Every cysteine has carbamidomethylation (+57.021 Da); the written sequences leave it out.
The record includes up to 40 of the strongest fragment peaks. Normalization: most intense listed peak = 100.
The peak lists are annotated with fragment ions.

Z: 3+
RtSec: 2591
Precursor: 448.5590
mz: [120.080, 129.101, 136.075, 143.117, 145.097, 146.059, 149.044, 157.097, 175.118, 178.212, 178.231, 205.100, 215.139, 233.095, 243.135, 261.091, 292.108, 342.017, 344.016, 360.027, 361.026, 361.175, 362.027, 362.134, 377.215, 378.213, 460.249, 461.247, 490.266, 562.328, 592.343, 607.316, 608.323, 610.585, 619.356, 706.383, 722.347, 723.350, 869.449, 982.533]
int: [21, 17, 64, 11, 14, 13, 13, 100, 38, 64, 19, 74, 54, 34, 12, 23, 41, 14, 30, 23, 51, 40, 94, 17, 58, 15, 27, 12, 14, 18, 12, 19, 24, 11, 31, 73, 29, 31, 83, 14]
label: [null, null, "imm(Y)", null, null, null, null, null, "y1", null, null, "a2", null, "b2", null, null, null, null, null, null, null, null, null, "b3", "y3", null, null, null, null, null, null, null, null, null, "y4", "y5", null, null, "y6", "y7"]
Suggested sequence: TMEIYSK[GG]TTR (99%)
Precursor error: +0.1 ppm
Cleavages seen: 7 of 9
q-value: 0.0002
Precursor neutral mass: 1342.655 Da
Order not shown by the fragments: T1-M2

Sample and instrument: Species sampled: Homo sapiens. Digested with trypsin. MS/MS on Orbitrap Fusion Lumos, fragmentation by HCD.